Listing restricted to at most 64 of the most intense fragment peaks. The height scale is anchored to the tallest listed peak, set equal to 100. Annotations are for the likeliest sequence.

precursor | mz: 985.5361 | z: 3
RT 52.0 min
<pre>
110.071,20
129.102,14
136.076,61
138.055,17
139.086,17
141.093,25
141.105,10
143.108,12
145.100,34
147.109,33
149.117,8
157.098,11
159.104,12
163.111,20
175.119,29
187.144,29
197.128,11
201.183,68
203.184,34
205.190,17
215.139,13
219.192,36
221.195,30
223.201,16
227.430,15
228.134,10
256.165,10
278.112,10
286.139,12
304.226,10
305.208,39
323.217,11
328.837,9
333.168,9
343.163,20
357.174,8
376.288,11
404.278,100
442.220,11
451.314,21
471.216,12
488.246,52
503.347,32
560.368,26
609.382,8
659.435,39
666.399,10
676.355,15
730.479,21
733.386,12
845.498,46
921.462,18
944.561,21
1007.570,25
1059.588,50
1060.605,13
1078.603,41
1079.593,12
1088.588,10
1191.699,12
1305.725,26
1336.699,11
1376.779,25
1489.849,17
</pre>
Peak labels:
mz,ion
404.278,b1
136.076,imm. Y
488.246,y4
1059.588,b8
845.498,b6
1078.603,y7
659.435,b4
305.208,intact tag
503.347,b2
175.119,y1
1305.725,y9
560.368,b3
1376.779,y10
1007.570,y6
730.479,b5
944.561,b7
1489.849,y11
129.102,int VG-CO
1060.605,y7-H2O
286.139,int VAD
471.216,y4-NH3
1191.699,y8
1336.699,b10
376.288,a1
157.098,int VG
228.134,int NI
256.165,int VGV
278.112,int YN
357.174,int NEL
Interpretation: [iTRAQ8plex]-VVGVADVDYNELANIASK[iTRAQ8plex]PSER
Confidence: 99%
Next best: none in contention
Formula: C115[13C]14H212N34[15N]2O42; Error: -3.6 ppm; Share of listed intensity explained: 55%; Bonds covered: 17 of 21; Observed mass: 2953.586 Da; Peptide ends: one end was not made by the enzyme

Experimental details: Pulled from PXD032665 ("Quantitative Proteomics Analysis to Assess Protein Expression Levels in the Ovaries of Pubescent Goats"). Material from Capra hircus was analysed. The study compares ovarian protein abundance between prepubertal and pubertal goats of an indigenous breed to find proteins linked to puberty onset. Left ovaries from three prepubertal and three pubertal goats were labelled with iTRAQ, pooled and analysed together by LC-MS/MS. The sample: strain: Anhui white goat; material: ovary; itraq mix: prepubertal and pubertal ovaries. Digestion was done with trypsin. Mass spectrometer: Q Exactive HF.